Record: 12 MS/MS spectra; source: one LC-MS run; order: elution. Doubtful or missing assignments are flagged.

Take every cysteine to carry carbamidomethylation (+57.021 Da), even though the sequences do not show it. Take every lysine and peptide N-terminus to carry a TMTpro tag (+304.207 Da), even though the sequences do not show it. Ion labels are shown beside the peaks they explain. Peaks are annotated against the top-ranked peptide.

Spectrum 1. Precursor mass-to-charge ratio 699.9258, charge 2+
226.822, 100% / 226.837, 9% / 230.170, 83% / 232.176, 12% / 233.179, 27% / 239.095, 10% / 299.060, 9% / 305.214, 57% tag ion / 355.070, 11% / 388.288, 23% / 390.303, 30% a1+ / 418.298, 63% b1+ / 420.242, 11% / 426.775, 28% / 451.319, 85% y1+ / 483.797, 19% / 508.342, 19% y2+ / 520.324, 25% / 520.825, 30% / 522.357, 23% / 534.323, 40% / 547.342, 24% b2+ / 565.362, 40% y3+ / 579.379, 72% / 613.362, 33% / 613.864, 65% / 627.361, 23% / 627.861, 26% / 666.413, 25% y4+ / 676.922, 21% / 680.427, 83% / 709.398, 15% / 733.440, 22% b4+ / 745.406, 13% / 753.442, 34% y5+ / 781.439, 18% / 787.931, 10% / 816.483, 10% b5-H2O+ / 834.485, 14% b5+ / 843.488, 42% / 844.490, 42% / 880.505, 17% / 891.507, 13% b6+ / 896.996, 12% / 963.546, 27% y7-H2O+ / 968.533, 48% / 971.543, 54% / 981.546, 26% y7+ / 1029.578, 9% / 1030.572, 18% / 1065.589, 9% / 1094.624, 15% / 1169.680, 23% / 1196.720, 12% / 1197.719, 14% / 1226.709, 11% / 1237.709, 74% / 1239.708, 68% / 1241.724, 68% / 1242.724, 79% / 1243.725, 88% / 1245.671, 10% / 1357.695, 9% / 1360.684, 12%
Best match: LT[Formyl]VSTGGK (toss-up); alternatively LTVS[Formyl]TGGK (long shot)
Same sequence; the site is what is uncertain.
Organism: Bdellovibrio bacteriovorus | Precursor neutral mass: 1397.837 Da

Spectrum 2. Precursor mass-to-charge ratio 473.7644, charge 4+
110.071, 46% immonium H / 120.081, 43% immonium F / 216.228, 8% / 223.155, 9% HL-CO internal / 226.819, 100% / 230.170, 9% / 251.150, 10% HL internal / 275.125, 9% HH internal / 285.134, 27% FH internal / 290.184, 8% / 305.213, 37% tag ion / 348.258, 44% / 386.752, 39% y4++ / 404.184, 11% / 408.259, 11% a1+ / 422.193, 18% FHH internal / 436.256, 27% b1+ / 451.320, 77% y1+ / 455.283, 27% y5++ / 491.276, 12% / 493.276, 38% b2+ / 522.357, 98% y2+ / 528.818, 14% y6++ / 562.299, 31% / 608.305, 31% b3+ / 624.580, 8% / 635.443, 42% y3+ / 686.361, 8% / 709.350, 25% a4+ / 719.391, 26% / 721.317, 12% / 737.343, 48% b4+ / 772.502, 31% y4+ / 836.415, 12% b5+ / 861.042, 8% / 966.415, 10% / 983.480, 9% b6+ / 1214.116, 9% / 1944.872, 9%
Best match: MGS[Formyl]EVFHHLAK (very likely)
Molecular formula: C73[13C]14H136N18[15N]4O22S | Precursor error: +0.7 ppm | Bond coverage: 10 of 10 | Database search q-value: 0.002 | Precursor neutral mass: 1891.028 Da

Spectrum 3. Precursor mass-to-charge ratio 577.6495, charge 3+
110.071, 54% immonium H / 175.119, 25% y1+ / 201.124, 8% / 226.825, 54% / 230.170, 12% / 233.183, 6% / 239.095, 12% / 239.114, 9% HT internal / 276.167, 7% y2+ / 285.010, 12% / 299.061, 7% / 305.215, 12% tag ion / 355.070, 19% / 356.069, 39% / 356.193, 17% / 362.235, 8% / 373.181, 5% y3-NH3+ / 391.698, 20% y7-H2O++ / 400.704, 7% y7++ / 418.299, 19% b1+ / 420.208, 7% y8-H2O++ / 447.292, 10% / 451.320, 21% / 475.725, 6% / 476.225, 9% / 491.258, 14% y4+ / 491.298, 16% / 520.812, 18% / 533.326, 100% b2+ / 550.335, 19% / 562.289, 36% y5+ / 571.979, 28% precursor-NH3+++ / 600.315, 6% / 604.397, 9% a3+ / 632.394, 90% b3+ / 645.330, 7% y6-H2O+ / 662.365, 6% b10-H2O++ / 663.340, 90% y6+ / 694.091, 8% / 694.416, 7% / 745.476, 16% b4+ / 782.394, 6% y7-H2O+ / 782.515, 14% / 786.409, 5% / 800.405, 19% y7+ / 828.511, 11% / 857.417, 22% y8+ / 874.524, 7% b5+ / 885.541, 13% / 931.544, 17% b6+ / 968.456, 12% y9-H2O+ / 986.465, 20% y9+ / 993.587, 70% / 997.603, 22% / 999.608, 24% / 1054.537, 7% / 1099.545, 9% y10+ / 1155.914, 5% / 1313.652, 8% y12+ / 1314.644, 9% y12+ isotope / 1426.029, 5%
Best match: LDVLT[Formyl]GHTATNTR (very likely)
Molecular formula: C67[13C]7H124N20[15N]2O25 | Precursor error: -1.0 ppm | Bond coverage: 11 of 12 | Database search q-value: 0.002 | Precursor neutral mass: 1729.927 Da

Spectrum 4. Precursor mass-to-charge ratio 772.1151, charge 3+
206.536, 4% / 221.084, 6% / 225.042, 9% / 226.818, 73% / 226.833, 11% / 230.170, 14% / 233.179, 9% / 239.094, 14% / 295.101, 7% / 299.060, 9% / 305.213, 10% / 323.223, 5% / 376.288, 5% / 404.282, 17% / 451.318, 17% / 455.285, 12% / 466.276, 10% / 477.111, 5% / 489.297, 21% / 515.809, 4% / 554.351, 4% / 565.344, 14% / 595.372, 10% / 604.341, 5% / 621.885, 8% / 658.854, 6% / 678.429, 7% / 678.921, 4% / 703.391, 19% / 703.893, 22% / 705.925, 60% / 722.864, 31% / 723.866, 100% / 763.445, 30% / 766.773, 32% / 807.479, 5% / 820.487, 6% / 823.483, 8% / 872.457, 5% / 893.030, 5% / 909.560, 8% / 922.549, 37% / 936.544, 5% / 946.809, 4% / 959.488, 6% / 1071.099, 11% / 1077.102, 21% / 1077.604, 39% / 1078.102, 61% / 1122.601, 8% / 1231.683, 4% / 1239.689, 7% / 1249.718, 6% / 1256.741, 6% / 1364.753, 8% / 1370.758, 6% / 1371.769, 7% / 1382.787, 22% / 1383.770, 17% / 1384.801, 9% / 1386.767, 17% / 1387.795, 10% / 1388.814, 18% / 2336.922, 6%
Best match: unknown
Precursor neutral mass: 2313.323 Da

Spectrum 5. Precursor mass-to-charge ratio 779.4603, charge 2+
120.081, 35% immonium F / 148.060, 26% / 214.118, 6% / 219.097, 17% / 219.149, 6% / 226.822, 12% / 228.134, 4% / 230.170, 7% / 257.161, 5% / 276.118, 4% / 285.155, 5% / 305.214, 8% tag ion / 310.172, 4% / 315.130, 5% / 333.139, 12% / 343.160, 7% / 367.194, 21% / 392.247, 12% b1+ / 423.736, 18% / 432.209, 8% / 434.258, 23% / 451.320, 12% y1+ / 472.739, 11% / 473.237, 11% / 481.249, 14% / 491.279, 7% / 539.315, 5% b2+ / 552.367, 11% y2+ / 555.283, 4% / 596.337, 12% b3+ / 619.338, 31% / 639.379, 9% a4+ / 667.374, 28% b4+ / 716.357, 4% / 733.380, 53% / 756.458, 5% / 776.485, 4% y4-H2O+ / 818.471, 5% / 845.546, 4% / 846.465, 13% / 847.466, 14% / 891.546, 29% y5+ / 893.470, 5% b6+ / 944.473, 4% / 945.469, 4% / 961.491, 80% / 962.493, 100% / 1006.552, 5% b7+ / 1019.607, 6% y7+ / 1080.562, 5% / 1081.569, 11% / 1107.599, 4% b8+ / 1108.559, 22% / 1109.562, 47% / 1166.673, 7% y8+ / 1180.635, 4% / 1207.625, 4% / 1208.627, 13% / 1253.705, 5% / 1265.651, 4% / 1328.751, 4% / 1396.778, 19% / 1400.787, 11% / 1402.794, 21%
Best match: SFGAPT[Formyl]ITK (very likely)
Molecular formula: C59[13C]14H118N12[15N]4O20 | Precursor error: +0.1 ppm | Bond coverage: 7 of 8 | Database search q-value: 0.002 | Precursor neutral mass: 1556.906 Da

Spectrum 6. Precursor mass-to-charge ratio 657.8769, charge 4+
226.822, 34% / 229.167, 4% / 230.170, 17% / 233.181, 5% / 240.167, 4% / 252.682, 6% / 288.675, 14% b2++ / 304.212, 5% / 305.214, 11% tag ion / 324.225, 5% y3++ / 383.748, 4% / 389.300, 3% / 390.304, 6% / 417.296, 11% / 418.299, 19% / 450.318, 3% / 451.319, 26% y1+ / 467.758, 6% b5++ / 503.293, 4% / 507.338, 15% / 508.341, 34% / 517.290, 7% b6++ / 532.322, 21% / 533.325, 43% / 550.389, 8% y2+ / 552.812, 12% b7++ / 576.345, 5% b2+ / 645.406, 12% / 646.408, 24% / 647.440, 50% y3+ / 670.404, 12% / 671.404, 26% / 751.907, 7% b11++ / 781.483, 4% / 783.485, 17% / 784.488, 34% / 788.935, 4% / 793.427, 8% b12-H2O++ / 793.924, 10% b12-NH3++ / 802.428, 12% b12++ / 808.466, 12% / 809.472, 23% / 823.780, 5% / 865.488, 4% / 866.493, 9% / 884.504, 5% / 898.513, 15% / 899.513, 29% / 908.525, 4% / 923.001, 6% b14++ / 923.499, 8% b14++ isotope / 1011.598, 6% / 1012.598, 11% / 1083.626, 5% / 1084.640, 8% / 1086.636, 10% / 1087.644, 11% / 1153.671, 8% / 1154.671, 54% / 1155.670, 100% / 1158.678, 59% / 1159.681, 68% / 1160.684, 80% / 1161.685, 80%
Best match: RN[Deamidated]MINVALNNGTLQHPVK (very likely)
Molecular formula: C102[13C]14H196N30[15N]4O32S | Precursor error: -1.6 ppm | Bond coverage: 10 of 17 | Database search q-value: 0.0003 | Precursor neutral mass: 2627.478 Da

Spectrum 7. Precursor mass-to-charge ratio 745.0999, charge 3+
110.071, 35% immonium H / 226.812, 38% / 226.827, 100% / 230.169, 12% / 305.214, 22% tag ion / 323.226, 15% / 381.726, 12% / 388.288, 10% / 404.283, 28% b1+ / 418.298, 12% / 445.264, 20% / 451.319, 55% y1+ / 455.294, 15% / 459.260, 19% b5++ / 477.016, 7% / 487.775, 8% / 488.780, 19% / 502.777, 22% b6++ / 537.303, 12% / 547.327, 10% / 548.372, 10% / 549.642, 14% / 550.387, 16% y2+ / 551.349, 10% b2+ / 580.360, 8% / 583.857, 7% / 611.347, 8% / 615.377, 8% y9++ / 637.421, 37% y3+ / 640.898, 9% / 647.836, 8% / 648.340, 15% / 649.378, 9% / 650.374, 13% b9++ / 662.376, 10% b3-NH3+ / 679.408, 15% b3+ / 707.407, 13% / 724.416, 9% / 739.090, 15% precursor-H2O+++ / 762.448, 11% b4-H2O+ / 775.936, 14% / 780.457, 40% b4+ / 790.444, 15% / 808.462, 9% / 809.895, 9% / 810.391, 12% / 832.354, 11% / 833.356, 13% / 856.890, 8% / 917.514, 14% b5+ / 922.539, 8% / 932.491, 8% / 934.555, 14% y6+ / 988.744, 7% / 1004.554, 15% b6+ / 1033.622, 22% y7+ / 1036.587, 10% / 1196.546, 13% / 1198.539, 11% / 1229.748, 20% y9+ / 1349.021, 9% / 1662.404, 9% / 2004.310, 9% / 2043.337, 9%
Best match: VFQTHSPVVD[Dehydrated]SISVK (toss-up); alternatively VFQTHSPVVDS[Dehydrated]ISVK (long shot)
Same sequence; the site is what is uncertain.
Precursor neutral mass: 2232.278 Da

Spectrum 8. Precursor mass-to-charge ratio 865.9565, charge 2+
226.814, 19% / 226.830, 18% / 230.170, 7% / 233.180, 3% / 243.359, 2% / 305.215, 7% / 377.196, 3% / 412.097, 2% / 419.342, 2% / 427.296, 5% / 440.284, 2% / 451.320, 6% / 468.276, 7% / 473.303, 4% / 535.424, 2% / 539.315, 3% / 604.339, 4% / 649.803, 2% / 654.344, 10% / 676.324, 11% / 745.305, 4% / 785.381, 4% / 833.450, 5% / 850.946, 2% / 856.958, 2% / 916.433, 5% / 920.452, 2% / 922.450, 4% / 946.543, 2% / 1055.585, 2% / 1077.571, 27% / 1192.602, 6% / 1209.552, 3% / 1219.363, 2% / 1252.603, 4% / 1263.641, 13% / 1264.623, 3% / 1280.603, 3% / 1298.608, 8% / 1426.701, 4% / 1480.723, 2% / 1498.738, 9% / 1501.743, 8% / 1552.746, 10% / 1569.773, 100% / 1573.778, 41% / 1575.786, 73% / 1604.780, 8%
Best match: unknown
Precursor neutral mass: 1729.898 Da

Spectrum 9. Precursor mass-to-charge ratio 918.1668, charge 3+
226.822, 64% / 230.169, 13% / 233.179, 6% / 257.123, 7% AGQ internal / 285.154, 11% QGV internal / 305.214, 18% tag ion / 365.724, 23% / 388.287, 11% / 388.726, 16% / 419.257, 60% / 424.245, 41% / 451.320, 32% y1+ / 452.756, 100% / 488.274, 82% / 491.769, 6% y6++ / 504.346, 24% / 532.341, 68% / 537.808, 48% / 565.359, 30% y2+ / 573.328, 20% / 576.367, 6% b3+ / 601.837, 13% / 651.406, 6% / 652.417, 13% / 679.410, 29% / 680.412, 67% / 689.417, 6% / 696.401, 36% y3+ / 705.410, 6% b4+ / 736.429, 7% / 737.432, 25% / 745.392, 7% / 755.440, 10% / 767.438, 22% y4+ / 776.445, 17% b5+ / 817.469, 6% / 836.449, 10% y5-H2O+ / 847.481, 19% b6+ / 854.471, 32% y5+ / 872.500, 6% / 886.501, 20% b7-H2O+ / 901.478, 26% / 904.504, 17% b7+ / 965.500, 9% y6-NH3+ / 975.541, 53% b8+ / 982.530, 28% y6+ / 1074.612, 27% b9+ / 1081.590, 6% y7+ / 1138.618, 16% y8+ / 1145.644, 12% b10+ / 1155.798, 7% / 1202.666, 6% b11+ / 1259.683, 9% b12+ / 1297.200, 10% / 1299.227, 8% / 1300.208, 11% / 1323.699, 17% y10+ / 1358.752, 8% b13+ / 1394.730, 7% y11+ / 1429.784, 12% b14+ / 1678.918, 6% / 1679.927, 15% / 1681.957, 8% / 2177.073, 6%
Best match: SLAT[Formyl]AAGAVAGGVAGQGVQSAMNK (very likely)
Molecular formula: C104[13C]14H200N30[15N]4O38S | Precursor error: -1.8 ppm | Bond coverage: 20 of 23 | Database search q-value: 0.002 | Precursor neutral mass: 2751.479 Da

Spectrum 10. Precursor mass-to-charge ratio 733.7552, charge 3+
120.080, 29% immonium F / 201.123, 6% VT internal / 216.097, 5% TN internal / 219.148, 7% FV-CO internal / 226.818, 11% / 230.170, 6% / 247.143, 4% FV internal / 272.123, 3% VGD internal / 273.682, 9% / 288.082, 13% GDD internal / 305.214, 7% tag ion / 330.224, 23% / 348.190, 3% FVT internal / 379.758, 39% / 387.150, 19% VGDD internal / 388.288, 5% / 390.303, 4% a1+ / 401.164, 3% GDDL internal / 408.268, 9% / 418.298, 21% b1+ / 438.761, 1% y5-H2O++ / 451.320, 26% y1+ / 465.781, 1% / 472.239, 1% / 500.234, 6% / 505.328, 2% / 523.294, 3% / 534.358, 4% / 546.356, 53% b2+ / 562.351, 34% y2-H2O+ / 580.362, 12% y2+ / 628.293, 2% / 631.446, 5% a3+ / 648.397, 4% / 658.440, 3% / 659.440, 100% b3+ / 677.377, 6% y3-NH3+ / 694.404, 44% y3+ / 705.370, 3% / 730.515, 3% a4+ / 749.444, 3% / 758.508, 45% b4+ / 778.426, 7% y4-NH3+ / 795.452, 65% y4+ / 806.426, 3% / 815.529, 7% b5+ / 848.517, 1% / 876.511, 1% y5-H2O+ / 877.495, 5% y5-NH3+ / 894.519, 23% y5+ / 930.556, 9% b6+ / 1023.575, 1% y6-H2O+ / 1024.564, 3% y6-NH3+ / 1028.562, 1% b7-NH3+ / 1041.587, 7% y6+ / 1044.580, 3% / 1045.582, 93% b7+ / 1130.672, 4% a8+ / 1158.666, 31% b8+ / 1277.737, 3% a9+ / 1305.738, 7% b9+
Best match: IQLVGDDLFVTNT[Formyl]K (very likely)
Molecular formula: C87[13C]14H165N19[15N]4O30 | Precursor error: -0.3 ppm | Bond coverage: 13 of 13 | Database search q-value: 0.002 | Precursor neutral mass: 2198.244 Da

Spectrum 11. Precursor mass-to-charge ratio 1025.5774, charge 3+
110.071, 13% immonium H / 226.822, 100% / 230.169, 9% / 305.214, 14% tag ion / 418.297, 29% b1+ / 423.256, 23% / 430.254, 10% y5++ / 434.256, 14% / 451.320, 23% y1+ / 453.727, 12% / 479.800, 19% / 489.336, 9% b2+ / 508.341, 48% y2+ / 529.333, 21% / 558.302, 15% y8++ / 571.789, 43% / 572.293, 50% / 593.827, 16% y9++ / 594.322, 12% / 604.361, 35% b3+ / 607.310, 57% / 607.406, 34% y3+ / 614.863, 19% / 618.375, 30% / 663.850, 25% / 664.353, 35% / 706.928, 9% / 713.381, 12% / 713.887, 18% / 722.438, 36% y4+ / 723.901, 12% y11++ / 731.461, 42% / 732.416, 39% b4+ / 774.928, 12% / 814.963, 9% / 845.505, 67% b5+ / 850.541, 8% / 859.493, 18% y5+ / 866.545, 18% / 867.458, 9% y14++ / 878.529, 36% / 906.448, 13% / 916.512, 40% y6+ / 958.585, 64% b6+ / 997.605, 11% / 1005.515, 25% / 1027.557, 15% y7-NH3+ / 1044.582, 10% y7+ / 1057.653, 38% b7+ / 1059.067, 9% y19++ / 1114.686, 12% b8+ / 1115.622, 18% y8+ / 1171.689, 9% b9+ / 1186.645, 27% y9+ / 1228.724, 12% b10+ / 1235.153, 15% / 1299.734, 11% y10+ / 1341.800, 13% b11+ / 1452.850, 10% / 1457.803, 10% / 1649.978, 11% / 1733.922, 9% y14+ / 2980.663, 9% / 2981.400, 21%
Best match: IADQLIVGGGIAN[Deamidated]TFIAAQGHDVGK (very likely)
Molecular formula: C125[13C]14H226N32[15N]4O41 | Precursor error: +1.5 ppm | Bond coverage: 22 of 24 | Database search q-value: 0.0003 | Precursor neutral mass: 3073.710 Da

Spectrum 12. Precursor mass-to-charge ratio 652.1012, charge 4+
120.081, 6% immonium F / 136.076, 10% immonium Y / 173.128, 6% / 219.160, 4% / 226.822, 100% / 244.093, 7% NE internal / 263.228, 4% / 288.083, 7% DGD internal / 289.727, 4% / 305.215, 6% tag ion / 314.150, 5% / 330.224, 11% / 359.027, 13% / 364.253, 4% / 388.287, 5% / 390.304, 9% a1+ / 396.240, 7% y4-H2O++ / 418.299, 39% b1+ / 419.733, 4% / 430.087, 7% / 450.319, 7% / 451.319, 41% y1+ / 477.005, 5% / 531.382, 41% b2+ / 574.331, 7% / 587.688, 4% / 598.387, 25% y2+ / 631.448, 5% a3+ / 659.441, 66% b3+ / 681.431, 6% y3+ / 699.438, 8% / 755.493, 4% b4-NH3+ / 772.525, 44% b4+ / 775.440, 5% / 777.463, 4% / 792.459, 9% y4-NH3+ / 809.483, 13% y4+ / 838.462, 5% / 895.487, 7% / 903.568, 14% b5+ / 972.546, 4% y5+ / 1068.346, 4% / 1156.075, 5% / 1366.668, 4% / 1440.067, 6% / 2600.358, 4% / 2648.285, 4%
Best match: LIQLMNETVDGDYQT[Dehydrated]FK (likely)
Precursor neutral mass: 2604.376 Da

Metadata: Peptides were produced with trypsin as the protease. The mass spectrometer was Orbitrap Fusion Lumos.